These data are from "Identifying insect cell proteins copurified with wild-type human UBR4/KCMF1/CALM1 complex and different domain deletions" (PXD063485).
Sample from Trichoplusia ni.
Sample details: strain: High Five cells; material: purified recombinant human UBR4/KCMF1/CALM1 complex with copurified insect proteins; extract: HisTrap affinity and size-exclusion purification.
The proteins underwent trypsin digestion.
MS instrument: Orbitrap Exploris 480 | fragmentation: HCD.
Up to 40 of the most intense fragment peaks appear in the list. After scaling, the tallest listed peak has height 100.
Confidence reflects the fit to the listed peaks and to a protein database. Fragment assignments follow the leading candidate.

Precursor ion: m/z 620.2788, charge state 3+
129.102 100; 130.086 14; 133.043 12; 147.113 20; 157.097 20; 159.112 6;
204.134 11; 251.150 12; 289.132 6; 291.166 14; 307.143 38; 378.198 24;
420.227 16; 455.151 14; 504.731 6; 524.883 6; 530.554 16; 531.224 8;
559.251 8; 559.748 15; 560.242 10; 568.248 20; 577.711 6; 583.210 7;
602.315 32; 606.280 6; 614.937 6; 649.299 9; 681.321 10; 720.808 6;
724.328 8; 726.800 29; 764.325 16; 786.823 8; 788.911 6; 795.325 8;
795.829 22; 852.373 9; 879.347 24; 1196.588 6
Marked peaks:
y1+	147.113
y2+	307.143
y3+	420.227
y5+	649.299
y6+	764.325
y7+	879.347
y12++	726.800
y13++	795.325
y13+++	530.554
y14+++	568.248
b1+	157.097
b6+	724.328
y1-NH3+	130.086
y2-H2O+	289.132
y9-H2O++	559.251
y9-NH3++	559.748
y13-NH3++	786.823
a1+	129.102
int. LH	251.150
int. HSDD	455.151
imm C(cam)	133.043
Peptide: (carb)-ILHSDDQKDDNDLC(cam)K
P(correct): 90%
Precursor mass error: -0.9 ppm
Share of listed intensity explained: 67%
Bonds covered: 10 of 14
Organism: Trichoplusia ni
Observed mass: 1857.815 Da